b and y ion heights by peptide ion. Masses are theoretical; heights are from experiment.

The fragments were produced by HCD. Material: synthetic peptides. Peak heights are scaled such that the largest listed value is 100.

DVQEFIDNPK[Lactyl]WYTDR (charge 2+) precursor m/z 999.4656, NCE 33
  175.119/56 (y1)
  215.103/36 (b2)
  290.146/9 (y2)
  343.161/43 (b3)
  391.194/25 (y3)
  472.204/52 (b4)
  554.257/49 (y4)
  619.272/14 (b5)
  732.356/5 (b6)
  740.336/37 (y5)
  940.452/8 (y6)
  1037.505/99 (y7)
  1151.548/80 (y8)
  1266.575/100 (y9)
  1379.659/64 (y10)
  1526.727/47 (y11)
  1655.770/23 (y12)

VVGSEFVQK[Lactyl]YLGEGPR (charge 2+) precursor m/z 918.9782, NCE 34
  175.119/10 (y1)
  199.144/20 (b2)
  256.166/10 (b3)
  272.172/5 (y2)
  329.193/40 (y3)
  343.198/4 (b4)
  458.236/7 (y4)
  472.240/6 (b5)
  515.257/46 (y5)
  560.293/1 (y9^2+)
  619.309/11 (b6)
  628.341/28 (y6)
  718.377/3 (b7)
  791.399/63 (y13^2+)
  791.405/63 (y7)
  846.436/1 (b8)
  991.521/60 (y8)
  1046.552/2 (b9)
  1119.579/100 (y9)
  1209.615/2 (b10)
  1218.648/61 (y10)
  1365.716/46 (y11)
  1494.759/14 (y12)
  1581.791/7 (y13)
  1638.812/38 (y14)

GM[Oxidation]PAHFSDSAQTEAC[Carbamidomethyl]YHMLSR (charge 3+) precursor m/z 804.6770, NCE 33
  175.119/43 (y1)
  205.064/53 (b2)
  262.151/31 (y2)
  322.171/22 (y5^2+)
  373.154/11 (b4)
  375.235/44 (y3)
  403.703/11 (y6^2+)
  506.276/84 (y4)
  509.208/6 (b10^2+)
  510.213/10 (b5)
  573.238/7 (b11^2+)
  623.761/9 (b12^2+)
  643.334/100 (y5)
  657.281/16 (b6)
  806.398/78 (y6)
  859.340/11 (b8)
  946.372/18 (b9)
  1017.409/38 (b10)
  1145.468/23 (b11)
  1178.001/7 (y20^2+)
  1246.516/8 (b12)

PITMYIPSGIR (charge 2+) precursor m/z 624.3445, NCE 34
  175.119/17 (y1)
  211.144/30 (b2)
  312.192/23 (b3)
  443.232/5 (b4)
  529.309/42 (y5)
  606.296/2 (b5)
  642.393/19 (y6)
  805.457/40 (y7)
  936.497/30 (y8)
  1037.545/100 (y9)
  1150.629/11 (y10)

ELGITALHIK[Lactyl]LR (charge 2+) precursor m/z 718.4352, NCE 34
  175.119/14 (y1)
  243.134/11 (b2)
  288.203/7 (y2)
  300.155/26 (b3)
  413.239/2 (b4)
  418.237/2 (b8^2+)
  426.277/7 (y6^2+)
  461.795/5 (y7^2+)
  488.319/17 (y3)
  512.319/19 (y8^2+)
  514.287/1 (b5)
  568.861/2 (y9^2+)
  585.324/5 (b6)
  597.372/13 (y10^2+)
  601.403/28 (y4)
  653.914/5 (y11^2+)
  698.408/1 (b7)
  738.462/62 (y5)
  835.467/3 (b8)
  851.546/39 (y6)
  922.583/43 (y7)
  948.551/1 (b9)
  1023.631/100 (y8)
  1136.715/6 (y9)
  1148.667/1 (b10)
  1193.736/34 (y10)

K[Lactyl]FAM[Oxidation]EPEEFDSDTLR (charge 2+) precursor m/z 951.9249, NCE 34
  175.119/15 (y1)
  288.203/3 (y2)
  348.192/17 (b2)
  389.251/18 (y3)
  419.229/36 (b3)
  504.278/3 (y4)
  566.264/9 (b4)
  591.310/27 (y5)
  604.775/6 (y10^2+)
  695.307/3 (b5)
  706.337/11 (y6)
  853.405/14 (y7)
  982.448/11 (y8)
  1111.490/7 (y9)
  1208.543/100 (y10)
  1337.586/22 (y11)
  1484.621/4 (y12)
  1555.658/10 (y13)

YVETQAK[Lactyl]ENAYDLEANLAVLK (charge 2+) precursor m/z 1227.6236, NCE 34
  147.113/40 (y1)
  260.197/44 (y2)
  263.139/100 (b2)
  359.265/39 (y3)
  392.182/49 (b3)
  430.302/61 (y4)
  493.229/15 (b4)
  543.386/16 (y5)
  657.429/35 (y6)
  692.325/19 (b6)
  728.466/36 (y7)
  857.509/37 (y8)
  970.593/29 (y9)
  1085.620/30 (y10)
  1206.564/22 (b10)
  1248.683/42 (y11)
  1319.721/23 (y12)
  1433.763/27 (y13)
  1562.806/44 (y14)

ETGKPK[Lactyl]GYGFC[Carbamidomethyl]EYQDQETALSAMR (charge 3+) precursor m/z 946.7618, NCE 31
  175.119/91 (y1)
  257.137/1 (b5^2+)
  289.160/2 (y5^2+)
  306.159/14 (y2)
  375.202/11 (y7^2+)
  377.197/20 (y3)
  416.214/17 (b4)
  464.229/93 (y4)
  467.237/3 (b8^2+)
  561.266/3 (y10^2+)
  577.313/46 (y5)
  625.296/4 (y11^2+)
  648.350/46 (y6)
  713.383/18 (b6)
  713.819/2 (b12^2+)
  749.397/100 (y7)
  878.440/79 (y8)
  933.468/27 (b8)
  990.489/11 (b9)
  1006.499/71 (y9)
  1095.968/10 (b18^2+)
  1121.526/89 (y10)
  1249.584/29 (y11)
  1355.118/6 (y23^2+)
  1412.647/2 (y12)
  1832.780/6 (b15)

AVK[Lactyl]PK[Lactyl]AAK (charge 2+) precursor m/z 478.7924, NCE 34
  147.113/5 (y1)
  171.113/11 (b2)
  218.150/3 (y2)
  289.187/11 (y3)
  293.682/2 (y5^2+)
  370.221/3 (b6^2+)
  371.229/10 (b3)
  393.740/17 (y6^2+)
  443.274/1 (y7^2+)
  489.303/10 (y4)
  586.356/100 (y5)
  786.472/39 (y6)
  885.540/1 (y7)

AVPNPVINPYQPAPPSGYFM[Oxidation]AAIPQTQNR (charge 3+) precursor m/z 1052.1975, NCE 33
  171.113/2 (b2)
  175.119/10 (y1)
  268.166/2 (b3)
  289.162/2 (y2)
  372.193/4 (y6^2+)
  382.208/2 (b4)
  417.220/2 (y3)
  479.261/2 (b5)
  518.268/4 (y4)
  691.414/4 (b7)
  743.379/100 (y6)
  805.457/4 (b8)
  856.464/10 (y7)
  897.436/34 (y16^2+)
  927.501/10 (y8)
  998.538/13 (y9)
  1065.573/2 (b10)
  1145.573/6 (y10)
  1193.631/9 (b11)
  1290.684/2 (b12)
  1292.642/3 (y11)
  1361.721/3 (b13)
  1696.811/3 (y15)
  1793.864/2 (y16)

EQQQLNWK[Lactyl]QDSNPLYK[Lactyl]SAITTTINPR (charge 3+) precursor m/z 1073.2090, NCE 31
  175.119/26 (y1)
  258.108/8 (b2)
  272.172/70 (y2)
  351.201/7 (y6^2+)
  386.167/6 (b3)
  386.215/56 (y3)
  499.299/25 (y4)
  514.226/13 (b4)
  537.301/3 (y10^2+)
  600.346/49 (y5)
  627.310/23 (b5)
  628.307/2 (b9^2+)
  637.359/10 (y11^2+)
  701.394/54 (y6)
  718.891/5 (y12^2+)
  741.353/12 (b6)
  802.442/100 (y7)
  823.959/17 (y14^2+)
  834.884/1 (b13^2+)
  891.426/5 (b14^2+)
  915.526/81 (y8)
  927.432/24 (b7)
  986.563/48 (y9)
  1046.039/4 (y18^2+)
  1073.016/55 (b16^2+)
  1116.532/3 (b17^2+)
  1127.548/14 (b8)
  1208.593/1 (b19^2+)
  1255.607/4 (b9)
  1273.711/33 (y11)
  1370.634/2 (b10)
  1416.706/5 (b23^2+)
  1436.774/11 (y12)
  1571.708/2 (b12)
  1646.911/10 (y14)
  1781.845/1 (b14)
  1847.986/4 (y16)
  1944.909/1 (b15)
  1963.013/1 (y17)

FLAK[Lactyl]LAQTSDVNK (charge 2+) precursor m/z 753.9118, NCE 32
  147.113/23 (y1)
  261.156/100 (y2)
  261.160/100 (b2)
  332.197/19 (b3)
  360.224/14 (y3)
  396.198/6 (y7^2+)
  475.251/17 (y4)
  488.259/2 (y9^2+)
  532.313/7 (b4)
  562.283/22 (y5)
  588.317/15 (y10^2+)
  645.397/12 (b5)
  663.331/24 (y6)
  716.434/7 (b6)
  791.389/19 (y7)
  844.493/1 (b7)
  862.427/68 (y8)
  945.540/1 (b8)
  975.511/73 (y9)
  1147.599/2 (b10)
  1175.627/10 (y10)
  1246.664/36 (y11)
  1246.668/36 (b11)

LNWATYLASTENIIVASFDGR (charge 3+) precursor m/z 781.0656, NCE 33
  175.119/92 (y1)
  228.134/87 (b2)
  232.140/54 (y2)
  347.167/14 (y3)
  414.214/7 (b3)
  494.236/19 (y4)
  581.268/51 (y5)
  652.305/83 (y6)
  749.362/9 (b6)
  751.373/100 (y7)
  862.446/9 (b7)
  864.457/90 (y8)
  933.483/20 (b8)
  977.541/13 (y9)
  1091.584/25 (y10)
  1364.648/7 (b12)

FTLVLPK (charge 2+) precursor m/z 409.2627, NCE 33
  147.113/12 (y1)
  244.166/100 (y2)
  249.123/8 (b2)
  285.205/1 (y5^2+)
  357.250/22 (y3)
  362.207/2 (b3)
  456.318/8 (y4)
  569.402/14 (y5)
  670.450/9 (y6)